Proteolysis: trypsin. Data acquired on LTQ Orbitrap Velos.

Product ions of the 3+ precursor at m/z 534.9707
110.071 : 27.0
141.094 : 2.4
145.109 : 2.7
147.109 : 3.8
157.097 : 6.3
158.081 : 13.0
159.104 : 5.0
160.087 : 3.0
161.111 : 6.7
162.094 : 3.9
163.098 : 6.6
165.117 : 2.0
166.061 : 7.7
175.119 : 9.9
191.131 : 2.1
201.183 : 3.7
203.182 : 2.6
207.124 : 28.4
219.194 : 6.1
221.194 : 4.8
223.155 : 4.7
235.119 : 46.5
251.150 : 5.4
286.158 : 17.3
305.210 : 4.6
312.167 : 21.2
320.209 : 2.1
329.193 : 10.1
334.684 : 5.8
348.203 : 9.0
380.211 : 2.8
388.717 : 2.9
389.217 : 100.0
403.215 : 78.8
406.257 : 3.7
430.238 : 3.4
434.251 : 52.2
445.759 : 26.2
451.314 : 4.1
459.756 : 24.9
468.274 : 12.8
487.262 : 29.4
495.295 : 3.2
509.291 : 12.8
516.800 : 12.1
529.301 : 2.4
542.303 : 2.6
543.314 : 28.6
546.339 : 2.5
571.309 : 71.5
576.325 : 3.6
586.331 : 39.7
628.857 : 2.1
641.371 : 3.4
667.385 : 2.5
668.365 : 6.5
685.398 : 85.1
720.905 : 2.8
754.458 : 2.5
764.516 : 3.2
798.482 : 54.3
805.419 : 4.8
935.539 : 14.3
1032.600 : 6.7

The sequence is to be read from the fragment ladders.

At charge 3+, a precursor m/z of 534.9707 gives a neutral mass of 1601.890 Da.

y series, reading in from the C-terminus, initial value water plus a proton (19.018):
y1 175.119: +156.101 = R
y3 329.193: +154.074 = possibly G + P
y4 430.238: +101.045 = T
y5 487.262: +57.024 = G
y6 586.331: +99.069 = V
y7 685.398: +99.067 = V
y8 798.482: +113.084 = L/I
y9 935.539: +137.057 = H
y10 1032.600: +97.061 = P
MH+ exceeds the last y ion by 570.30, corresponding to possibly E + H, after taking off the terminal +304.21

Reading the b ions from the N-terminus, with a proton (1.007) as the start:
b1 434.251: +433.244 = E with the terminal +304.21
b2 571.309: +137.058 = H
b3 668.365: +97.056 = P
b4 805.419: +137.054 = H

Sequence with mass gaps: [iTRAQ8plex]-EHPHLVVGT[154.074]R. L stands for leucine or isoleucine, which have the same mass.

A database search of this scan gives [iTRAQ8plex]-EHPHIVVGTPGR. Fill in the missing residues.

- PG: calculated 154.074, observed 154.074
The whole peptide comes to 1601.894 Da, against 1601.890 measured.

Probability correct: 99%
Explained peaks: 110.07: H immonium | 157.10: internal VG | 175.12: y1 | 207.12: internal HP-CO | 223.16: internal HI-CO | 235.12: internal HP | 251.15: internal HI | 286.16: b2 2+ | 305.21: whole tag | 312.17: y3-NH3 | 329.19: y3 | 334.68: b3 2+ | 348.20: internal PHI | 403.22: b4 2+ | 406.26: a1 | 430.24: y4 | 434.25: b1 | 459.76: b5 2+ | 468.27: y9 2+ | 487.26: y5 | 509.29: b6 2+ | 516.80: y10 2+ | 529.30: prec-NH3 3+ | 543.31: a2 | 546.34: internal PHIVV | 571.31: b2 | 576.33: y11-H2O 2+ | 586.33: y6 | 628.86: b9-H2O 2+ | 667.39: y7-H2O | 668.37: b3 | 685.40: y7 | 798.48: y8 | 805.42: b4 | 935.54: y9 | 1032.60: y10